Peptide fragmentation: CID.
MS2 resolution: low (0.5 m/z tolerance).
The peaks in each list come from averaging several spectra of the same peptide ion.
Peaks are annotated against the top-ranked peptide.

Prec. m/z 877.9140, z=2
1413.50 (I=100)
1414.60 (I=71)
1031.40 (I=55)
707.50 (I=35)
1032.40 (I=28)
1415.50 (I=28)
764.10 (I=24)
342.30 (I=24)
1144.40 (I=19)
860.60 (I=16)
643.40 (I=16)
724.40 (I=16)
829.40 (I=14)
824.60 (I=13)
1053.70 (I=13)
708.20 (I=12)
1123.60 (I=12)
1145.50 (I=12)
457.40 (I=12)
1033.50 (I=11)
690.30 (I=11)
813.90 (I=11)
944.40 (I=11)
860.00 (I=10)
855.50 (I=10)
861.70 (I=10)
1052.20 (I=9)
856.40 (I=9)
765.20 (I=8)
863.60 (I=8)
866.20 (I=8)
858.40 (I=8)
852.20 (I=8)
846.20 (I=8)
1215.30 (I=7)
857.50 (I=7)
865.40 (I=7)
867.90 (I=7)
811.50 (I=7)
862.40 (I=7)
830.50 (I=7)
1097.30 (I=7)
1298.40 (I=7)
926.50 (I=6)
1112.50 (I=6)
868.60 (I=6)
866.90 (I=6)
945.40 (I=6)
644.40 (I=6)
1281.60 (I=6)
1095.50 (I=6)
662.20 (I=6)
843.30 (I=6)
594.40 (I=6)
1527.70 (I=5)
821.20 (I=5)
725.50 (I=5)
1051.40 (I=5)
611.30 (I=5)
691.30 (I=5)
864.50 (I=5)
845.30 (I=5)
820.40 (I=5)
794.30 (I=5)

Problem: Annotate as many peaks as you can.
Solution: y3+ +YM(+15.99)K 457.40; y4+ +W 643.40; y5+ +W 829.40; y6+ +D 944.40; y7+ +S 1031.40; y8+ +I 1144.40; y11+ +PTA 1413.50; y11++ 707.50; y12++ +L 764.10; b3+ +NNL 342.30; b6+ +PTA 611.30; b7+ +I 724.40; b8+ +S 811.50; b9+ +D 926.50; b10+ +W 1112.50; b6-NH3+ 594.40; b8-NH3+ 794.30; b10-NH3+ 1095.50; b11-NH3+ 1281.60; y4+ M+1 644.40; b7+ M+1 725.50; y5+ M+1 830.50; y6+ M+1 945.40; y7+ M+1 1032.40; y8+ M+1 1145.50; y11+ M+1 1414.60

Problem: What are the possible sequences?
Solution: NNLPTAISDWWYM(+15.99)K
Probability: 99%
Close rivals: none found

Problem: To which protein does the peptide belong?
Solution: Flavin-containing monooxygenase 3 (Fmo3, Q9EQ76), residues 245 to 258.

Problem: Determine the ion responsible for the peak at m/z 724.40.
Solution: Assignment for m/z 724.40: b7+, i.e. the first 7 residues (NNLPTAI), charge 1+.

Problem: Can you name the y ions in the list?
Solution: y3, y4, y5, y6, y7, y8, y11 and y12.

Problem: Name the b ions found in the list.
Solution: b3, b6, b7, b8, b9 and b10.